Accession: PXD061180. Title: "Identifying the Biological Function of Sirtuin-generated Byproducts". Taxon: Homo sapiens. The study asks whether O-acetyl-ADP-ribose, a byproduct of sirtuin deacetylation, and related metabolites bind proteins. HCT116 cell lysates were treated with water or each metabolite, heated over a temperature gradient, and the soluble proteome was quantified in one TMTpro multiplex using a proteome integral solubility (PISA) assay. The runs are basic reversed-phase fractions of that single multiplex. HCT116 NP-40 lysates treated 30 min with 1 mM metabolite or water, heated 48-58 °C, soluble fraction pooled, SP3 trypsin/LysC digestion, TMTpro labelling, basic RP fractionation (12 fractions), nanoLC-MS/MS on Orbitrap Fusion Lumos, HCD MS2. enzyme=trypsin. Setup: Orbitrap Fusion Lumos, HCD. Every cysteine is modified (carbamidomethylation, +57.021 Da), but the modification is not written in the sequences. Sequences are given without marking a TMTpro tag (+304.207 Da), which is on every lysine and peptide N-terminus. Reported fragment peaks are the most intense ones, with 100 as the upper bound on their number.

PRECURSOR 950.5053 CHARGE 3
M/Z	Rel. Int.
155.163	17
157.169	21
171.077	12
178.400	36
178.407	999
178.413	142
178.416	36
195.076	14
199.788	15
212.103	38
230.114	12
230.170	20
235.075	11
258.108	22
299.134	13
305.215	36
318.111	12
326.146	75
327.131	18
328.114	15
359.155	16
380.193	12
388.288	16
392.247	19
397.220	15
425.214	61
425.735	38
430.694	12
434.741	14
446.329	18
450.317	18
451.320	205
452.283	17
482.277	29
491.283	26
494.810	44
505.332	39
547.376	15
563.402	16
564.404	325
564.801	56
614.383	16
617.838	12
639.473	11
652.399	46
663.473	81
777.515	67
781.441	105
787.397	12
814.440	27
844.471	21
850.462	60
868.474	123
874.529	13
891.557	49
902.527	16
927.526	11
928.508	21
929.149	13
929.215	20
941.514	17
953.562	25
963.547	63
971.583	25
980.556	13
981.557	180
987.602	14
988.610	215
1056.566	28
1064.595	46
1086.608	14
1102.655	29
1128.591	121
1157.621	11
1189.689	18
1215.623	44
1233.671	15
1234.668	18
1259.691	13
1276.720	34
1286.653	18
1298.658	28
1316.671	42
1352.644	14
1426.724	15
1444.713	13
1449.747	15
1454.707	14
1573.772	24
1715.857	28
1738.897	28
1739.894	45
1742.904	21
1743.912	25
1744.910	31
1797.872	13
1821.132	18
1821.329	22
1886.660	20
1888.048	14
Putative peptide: SLFESIM[Oxidation]STQESSNPNNVLK (prob. 0.90)
Monoisotopic mass: 2848.4774 Da
Taxon: Homo sapiens
Precursor neutral mass: 2848.494 Da
Stretches of unproven order: Q10-E11
Assignments: {"212.103": "int. NP", "230.114": "int. TQ", "235.075": "int. M[Oxidation]S", "258.108": "int. QE", "299.134": "int. SNP", "305.215": "cleaved tag", "326.146": "int. NPN", "359.155": "int. TQE", "392.247": "b1", "425.214": "int. PNNV", "451.320": "y1", "494.810": "y6 2+", "505.332": "b2", "547.376": "y2-NH3", "564.404": "y2", "652.399": "b3", "663.473": "y3", "777.515": "y4", "781.441": "b4", "850.462": "b5-H2O", "868.474": "b5", "874.529": "y5-NH3", "891.557": "y5", "953.562": "a6", "963.547": "b6-H2O", "971.583": "y6-NH3", "981.557": "b6", "988.610": "y6", "1064.595": "b7-CH4SO", "1102.655": "y7", "1128.591": "b7", "1189.689": "y8", "1215.623": "b8", "1259.691": "y9-NH3", "1276.720": "y9", "1298.658": "b9-H2O", "1316.671": "b9", "1426.724": "b10-H2O", "1573.772": "b11", "1797.872": "b14-CH4SO"}